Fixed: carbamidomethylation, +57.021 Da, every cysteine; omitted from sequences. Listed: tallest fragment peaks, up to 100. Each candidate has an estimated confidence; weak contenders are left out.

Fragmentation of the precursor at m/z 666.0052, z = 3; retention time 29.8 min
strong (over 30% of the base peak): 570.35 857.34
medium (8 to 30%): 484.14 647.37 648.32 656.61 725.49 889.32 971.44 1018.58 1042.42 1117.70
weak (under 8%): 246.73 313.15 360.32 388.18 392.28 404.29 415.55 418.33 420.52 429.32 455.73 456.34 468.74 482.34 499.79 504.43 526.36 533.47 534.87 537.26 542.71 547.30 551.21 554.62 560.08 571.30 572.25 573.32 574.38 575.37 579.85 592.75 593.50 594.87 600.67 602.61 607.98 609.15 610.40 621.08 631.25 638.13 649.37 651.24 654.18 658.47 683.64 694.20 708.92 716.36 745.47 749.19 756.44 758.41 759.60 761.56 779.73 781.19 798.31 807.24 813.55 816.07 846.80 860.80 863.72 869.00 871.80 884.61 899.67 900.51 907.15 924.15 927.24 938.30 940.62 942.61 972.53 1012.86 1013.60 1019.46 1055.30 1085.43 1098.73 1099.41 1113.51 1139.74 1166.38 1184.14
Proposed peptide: GGHIVEYTPPDAVIEAAEK
Match confidence: high
PTMs: none | Monoisotopic mass: 1994.9949 Da | Mass error: -0.6 ppm | Explained intensity: 32% | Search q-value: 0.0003 | Protein match: RimK family alpha-L-glutamate ligase (FXB42_08170, A0A5D0WNR7) | Organism: Acetobacterium wieringae | Neutral mass: 1994.994 Da
Fragment matches: 547.30 y5; 1042.42 y10; 570.35 y11++; 647.37 y18+++; 756.44 b7; 857.34 b8; 725.49 b14++

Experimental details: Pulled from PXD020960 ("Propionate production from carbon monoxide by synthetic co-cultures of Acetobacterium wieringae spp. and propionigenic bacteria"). The study covers Acetobacterium wieringae and Anaerotignum neopropionicum DSM 3847. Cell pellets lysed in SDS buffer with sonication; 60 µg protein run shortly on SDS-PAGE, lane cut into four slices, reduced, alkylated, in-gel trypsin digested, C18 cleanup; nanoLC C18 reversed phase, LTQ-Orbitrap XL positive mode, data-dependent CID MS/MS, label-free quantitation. Sample details: strain: Acetobacterium wieringae strain JM + Anaerotignum neopropionicum DSM 3847; material: cell pellet; treatment: carbon monoxide with 20 mM acetate; medium: basal medium with 1 mM formate, 0.1 g/L yeast extract, 20 mM acetate, CO/N2/CO2 (50:30:20) headspace; time: day 4; extract: SDS lysate, in-gel trypsin digest; fraction: gel slice 1. Enzyme used for proteolysis: trypsin. How were the ions fragmented? By CID. Fragment m/z values are accurate only to about 0.5.